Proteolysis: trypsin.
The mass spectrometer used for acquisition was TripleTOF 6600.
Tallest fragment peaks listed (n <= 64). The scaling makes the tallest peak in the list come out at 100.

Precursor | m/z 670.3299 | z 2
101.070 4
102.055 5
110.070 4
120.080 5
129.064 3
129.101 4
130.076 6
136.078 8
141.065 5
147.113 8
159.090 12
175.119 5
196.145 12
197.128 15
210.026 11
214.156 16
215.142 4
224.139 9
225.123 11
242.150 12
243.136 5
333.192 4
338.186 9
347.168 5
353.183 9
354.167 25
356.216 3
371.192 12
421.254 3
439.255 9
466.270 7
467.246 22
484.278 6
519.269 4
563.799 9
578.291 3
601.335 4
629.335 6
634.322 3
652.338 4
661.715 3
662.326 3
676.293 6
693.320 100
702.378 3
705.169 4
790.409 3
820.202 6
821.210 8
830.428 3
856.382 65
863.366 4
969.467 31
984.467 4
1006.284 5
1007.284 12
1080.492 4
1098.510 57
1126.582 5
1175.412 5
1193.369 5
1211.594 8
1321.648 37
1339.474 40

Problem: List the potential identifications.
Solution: QLELYPEEYR, 0.99

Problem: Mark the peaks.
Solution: y5 (693.32), y6 (856.38), y8 (1098.51), y7 (969.47), b3-17 (354.17), b4-17 (467.25), a2 (214.16), b2 (242.15), b3 (371.19), b2-17 (225.12), b2-18 (224.14), y2 (338.19), b3-18 (353.18), imm(Y) (136.08), y9 (1211.59), b4-18 (466.27), b5-18 (629.34), y5-17 (676.29), b4 (484.28), y1 (175.12), internal LE (243.14), imm(E) (102.06), y8-18 (1080.49), b8-18 (984.47), a1 (101.07), internal LEL (356.22)